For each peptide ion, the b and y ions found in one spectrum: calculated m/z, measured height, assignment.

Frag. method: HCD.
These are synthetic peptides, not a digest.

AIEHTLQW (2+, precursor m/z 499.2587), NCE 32
185.13  200 [b2]
205.10  999 [y1]
333.16  60 [y2]
397.21  20 [b7 2+]
451.23  350 [b4]
552.28  839 [b5]
665.36  609 [b6]
684.35  20 [y5]
793.42  509 [b7]
813.39  50 [y6]

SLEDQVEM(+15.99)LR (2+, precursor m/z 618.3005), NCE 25
175.12  170 [y1]
201.12  919 [b2]
288.20  160 [y2]
330.17  270 [b3]
396.21  60 [y6 2+]
435.24  260 [y3]
445.19  170 [b4]
453.72  40 [y7 2+]
518.24  300 [y8 2+]
564.28  999 [y4]
573.25  120 [b5]
574.78  100 [y9 2+]
663.35  669 [y5]
672.32  130 [b6]
791.41  360 [y6]
801.36  30 [b7]
906.43  859 [y7]
948.40  30 [b8]
1035.48  889 [y8]
1061.48  30 [b9]

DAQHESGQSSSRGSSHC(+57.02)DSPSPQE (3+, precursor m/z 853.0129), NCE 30
148.06  20 [y1]
187.07  30 [b2]
276.12  50 [y2]
315.13  30 [b3]
373.17  599 [y3]
452.19  70 [b4]
460.20  40 [y4]
557.26  90 [y5]
581.23  80 [b5]
644.29  50 [y6]
668.26  40 [b6]
751.32  10 [b15 2+]
819.85  70 [b16 2+]
852.85  20 [y16 2+]
853.34  999 [b8]
899.86  50 [b17 2+]
945.39  30 [y18 2+]
957.38  210 [b18 2+]
988.90  70 [y19 2+]
1000.89  160 [b19 2+]
1049.42  30 [b20 2+]
1053.42  80 [y20 2+]
1092.93  340 [b21 2+]
1121.95  80 [y21 2+]
1205.49  20 [b23 2+]

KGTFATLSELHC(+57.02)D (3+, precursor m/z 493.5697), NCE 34
134.04  190 [y1]
186.12  60 [b2]
287.17  100 [b3]
294.08  400 [y2]
303.67  40 [b6 2+]
380.65  60 [y6 2+]
431.13  999 [y3]
434.24  260 [b4]
437.19  20 [y7 2+]
505.28  490 [b5]
544.22  480 [y4]
606.32  839 [b6]
673.26  260 [y5]
719.41  180 [b7]
760.29  969 [y6]
806.44  30 [b8]
873.38  130 [y7]
935.48  20 [b9]

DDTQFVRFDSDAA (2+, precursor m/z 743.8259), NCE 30
161.09  789 [y2]
231.06  609 [b2]
276.12  70 [y3]
332.11  380 [b3]
363.15  50 [y4]
460.17  330 [b4]
607.24  470 [b5]
663.78  80 [b11 2+]
699.30  80 [b12 2+]
706.30  90 [b6]
781.35  989 [y7]
862.41  509 [b7]
880.42  899 [y8]
1009.47  330 [b8]
1027.48  999 [y9]
1124.50  400 [b9]
1155.54  270 [y10]
1211.53  220 [b10]
1256.59  80 [y11]
1326.56  759 [b11]

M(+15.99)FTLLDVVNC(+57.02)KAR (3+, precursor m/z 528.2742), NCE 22
295.11  276 [b2]
324.67  34 [y5 2+]
374.20  69 [y6 2+]
396.16  69 [b3]
423.73  172 [y7 2+]
481.25  207 [y8 2+]
537.79  379 [y9 2+]
594.33  379 [y10 2+]
644.86  999 [y11 2+]
648.32  69 [y5]
718.39  172 [y12 2+]

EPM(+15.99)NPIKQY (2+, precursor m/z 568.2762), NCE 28
182.08  999 [y1]
227.10  40 [b2]
310.14  490 [y2]
324.69  30 [y5 2+]
438.23  779 [y3]
455.23  60 [y7 2+]
488.18  50 [b4]
503.75  160 [y8 2+]
648.37  799 [y5]
698.32  80 [b6]
762.41  250 [y6]
826.41  130 [b7]
909.45  140 [y7]
954.47  100 [b8]